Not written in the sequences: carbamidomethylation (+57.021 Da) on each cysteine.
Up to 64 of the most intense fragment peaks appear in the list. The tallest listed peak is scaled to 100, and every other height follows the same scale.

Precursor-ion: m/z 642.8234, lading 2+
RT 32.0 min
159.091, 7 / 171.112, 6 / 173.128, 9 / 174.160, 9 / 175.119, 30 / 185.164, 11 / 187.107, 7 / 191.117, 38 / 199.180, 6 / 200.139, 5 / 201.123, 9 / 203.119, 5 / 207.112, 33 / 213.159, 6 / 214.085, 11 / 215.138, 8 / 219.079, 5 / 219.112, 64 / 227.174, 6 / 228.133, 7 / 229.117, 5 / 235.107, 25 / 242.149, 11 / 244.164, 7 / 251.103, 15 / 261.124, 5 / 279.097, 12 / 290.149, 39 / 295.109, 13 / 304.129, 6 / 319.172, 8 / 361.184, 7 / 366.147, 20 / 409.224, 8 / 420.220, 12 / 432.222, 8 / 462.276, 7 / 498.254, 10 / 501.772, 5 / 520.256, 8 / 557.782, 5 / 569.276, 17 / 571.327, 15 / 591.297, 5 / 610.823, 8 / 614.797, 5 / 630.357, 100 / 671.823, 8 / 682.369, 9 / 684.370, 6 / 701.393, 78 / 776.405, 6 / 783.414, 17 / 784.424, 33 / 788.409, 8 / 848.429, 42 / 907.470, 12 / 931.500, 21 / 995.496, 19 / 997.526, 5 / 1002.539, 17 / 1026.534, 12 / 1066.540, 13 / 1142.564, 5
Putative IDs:
  FAAFM[Oxidation]APLTSGR - firm
Theoretical neutral mass: 1283.6332 Da | Intensity explained: 57% | Cleavages seen: 8 of 11 | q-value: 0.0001
Explained peaks: [(175.12, "y1"), (191.12, "a2"), (215.14, "int(LT)"), (219.08, "int(M[Oxidation]A)"), (219.11, "b2"), (290.15, "b3"), (295.11, "int(FM[Oxidation])"), (319.17, "y3"), (366.15, "int(AFM[Oxidation])"), (420.22, "y4"), (498.25, "y9 2+"), (520.26, "b5-CH4SO"), (610.82, "precursor-CH4SO 2+"), (630.36, "y6"), (684.37, "y7-NH3"), (701.39, "y7"), (848.43, "y8"), (931.50, "y9-CH4SO"), (995.50, "y9"), (1002.54, "y10-CH4SO"), (1066.54, "y10")]

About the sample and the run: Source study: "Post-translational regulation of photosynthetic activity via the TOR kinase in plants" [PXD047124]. The sample comes from Nicotiana benthamiana. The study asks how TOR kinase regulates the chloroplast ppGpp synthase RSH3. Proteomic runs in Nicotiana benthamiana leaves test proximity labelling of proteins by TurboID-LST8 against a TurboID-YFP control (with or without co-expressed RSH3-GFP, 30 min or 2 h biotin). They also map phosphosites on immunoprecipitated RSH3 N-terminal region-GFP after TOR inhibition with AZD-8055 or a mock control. The sample: material: leaf; treatment: biotin labelling; time: 2 h; extract: streptavidin enrichment of biotinylated proteins. The protease used was trypsin. Instrument = Q Exactive; fragmentation = HCD.